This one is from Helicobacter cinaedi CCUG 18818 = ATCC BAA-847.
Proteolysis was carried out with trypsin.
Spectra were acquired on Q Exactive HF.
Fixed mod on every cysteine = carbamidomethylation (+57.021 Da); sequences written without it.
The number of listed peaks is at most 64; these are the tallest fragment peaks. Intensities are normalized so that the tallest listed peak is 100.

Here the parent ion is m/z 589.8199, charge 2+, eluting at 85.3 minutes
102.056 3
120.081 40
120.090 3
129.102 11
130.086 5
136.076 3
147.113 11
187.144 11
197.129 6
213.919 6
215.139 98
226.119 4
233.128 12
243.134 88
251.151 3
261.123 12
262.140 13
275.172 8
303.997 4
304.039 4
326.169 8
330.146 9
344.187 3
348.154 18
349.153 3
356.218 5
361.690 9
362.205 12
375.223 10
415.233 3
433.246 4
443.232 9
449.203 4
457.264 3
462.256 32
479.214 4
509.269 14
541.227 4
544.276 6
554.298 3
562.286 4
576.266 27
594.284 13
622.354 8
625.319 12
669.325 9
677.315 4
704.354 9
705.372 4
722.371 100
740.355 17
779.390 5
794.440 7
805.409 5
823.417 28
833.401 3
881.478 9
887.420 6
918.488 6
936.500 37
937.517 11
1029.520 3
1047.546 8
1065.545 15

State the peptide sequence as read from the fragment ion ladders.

At charge 2+, a precursor m/z of 589.8199 gives a neutral mass of 1177.625 Da.

The y series goes from the C-terminus, and its starting value is water plus a proton (19.018):
y1 147.113: +128.095 = K
y2 262.140: +115.027 = D
y3 375.223: +113.083 = L/I
y4 462.256: +87.033 = S
y5 625.319: +163.063 = Y
y6 722.371: +97.052 = P
y7 823.417: +101.046 = T
y8 936.500: +113.083 = L/I
y9 1065.545: +129.045 = E
How far from the last y ion to MH+? 113.09 = L/I

b series, read from the N-terminus, starting from a proton (1.007):
b2 243.134: +242.127 = a gap that could be E + L/I, or K + N
b3 356.218: +113.084 = L/I
b4 457.264: +101.046 = T

The peptide assignment is IELTPYSLDK, for which the calculated mass is 1177.623 Da. Telling L from I takes more than these masses.

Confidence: 0.99
Explained peaks:
mz,ion
102.056,imm(E)
129.102,y_1-H2O
130.086,y_1-NH3
136.076,imm(Y)
147.113,y_1
215.139,a_2
233.128,internal PY-CO
243.134,b_2
261.123,internal PY
262.140,y_2
330.146,internal PYS-H2O
348.154,internal PYS
356.218,b_3
361.690,y_6^2
375.223,y_3
449.203,internal TPYS
457.264,b_4
462.256,y_4
479.214,internal YSLD
576.266,internal PYSLD
625.319,y_5
704.354,y_6-H2O
722.371,y_6
805.409,y_7-H2O
823.417,y_7
918.488,y_8-H2O
936.500,y_8
1065.545,y_9
Further peaks fit a co-eluting peptide: KPAEGADAFSATLFSGAK [z=3] - y_3 275.172, y_4 362.205, y_5 509.269, y_6 622.354, b_8 740.355, y_8 794.440, b_9 887.420